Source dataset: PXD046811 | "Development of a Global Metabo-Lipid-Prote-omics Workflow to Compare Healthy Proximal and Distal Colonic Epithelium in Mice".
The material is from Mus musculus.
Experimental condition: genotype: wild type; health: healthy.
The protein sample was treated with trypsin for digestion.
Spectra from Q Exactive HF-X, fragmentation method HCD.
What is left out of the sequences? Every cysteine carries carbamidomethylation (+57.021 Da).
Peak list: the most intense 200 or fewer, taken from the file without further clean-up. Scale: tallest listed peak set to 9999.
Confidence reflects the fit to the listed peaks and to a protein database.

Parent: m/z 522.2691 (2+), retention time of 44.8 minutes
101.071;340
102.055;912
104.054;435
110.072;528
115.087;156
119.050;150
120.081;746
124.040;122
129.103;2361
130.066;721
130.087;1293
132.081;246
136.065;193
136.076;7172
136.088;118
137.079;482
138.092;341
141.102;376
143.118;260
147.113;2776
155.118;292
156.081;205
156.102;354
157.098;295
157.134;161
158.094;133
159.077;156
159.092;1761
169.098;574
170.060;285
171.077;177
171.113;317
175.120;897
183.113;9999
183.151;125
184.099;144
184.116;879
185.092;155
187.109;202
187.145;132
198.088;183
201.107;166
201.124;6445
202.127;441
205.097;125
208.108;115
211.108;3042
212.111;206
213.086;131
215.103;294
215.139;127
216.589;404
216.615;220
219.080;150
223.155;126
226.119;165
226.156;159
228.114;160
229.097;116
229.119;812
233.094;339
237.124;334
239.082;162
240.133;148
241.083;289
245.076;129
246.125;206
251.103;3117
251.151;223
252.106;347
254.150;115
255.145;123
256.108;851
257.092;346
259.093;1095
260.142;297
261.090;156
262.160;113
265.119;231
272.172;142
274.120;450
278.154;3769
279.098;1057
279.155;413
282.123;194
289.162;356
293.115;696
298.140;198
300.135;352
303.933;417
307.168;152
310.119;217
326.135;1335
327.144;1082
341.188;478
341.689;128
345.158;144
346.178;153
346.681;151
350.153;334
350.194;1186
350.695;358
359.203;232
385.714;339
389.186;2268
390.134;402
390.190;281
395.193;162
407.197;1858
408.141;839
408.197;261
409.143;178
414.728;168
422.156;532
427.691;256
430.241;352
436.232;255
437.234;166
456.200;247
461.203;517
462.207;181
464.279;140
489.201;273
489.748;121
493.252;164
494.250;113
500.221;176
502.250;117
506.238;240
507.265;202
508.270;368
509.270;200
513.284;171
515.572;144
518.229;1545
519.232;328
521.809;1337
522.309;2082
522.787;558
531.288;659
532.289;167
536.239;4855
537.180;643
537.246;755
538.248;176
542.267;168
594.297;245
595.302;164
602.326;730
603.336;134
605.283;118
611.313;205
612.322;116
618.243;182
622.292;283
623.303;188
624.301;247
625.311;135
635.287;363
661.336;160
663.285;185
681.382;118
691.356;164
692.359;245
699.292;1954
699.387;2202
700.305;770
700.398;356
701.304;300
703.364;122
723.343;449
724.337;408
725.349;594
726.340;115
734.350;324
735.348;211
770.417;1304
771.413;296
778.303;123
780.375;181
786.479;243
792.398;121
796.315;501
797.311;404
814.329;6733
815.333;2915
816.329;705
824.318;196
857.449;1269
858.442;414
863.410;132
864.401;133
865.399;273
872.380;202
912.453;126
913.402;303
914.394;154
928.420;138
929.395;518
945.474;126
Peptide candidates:
#1 WSAPATASPR - 0.90
Mods: none; Elemental formula: C46H70N14O14; Error: +3.9 ppm; Share of listed intensity explained: 12%; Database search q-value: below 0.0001; Precursor neutral mass: 1042.524 Da; Residues whose order the peaks leave open: none
Marked peaks: 175.120 = y(1), 272.172 = y(2), 359.203 = y(3), 430.241 = y(4), 531.288 = y(5), 602.326 = y(6), 699.387 = y(7), 350.194 = y(7)^2, 770.417 = y(8), 385.714 = y(8)^2, 857.449 = y(9), 274.120 = b(2), 345.158 = b(3), 158.094 = y(1)-NH3, 255.145 = y(2)-NH3, 341.188 = y(3)-H2O, 513.284 = y(5)-H2O, 256.108 = b(2)-H2O, 327.144 = b(3)-H2O, 246.125 = a(2), 159.092 = immonium W, 350.695 = y(7)^2 isotope, 532.289 = y(5) isotope
Likely co-fragmented peptide: EVDYEEMK (2+), giving 147.113 = y(1), 229.119 = b(2), 278.154 = y(2), 407.197 = y(3), 536.239 = y(4), 814.329 = y(6), 913.402 = y(7)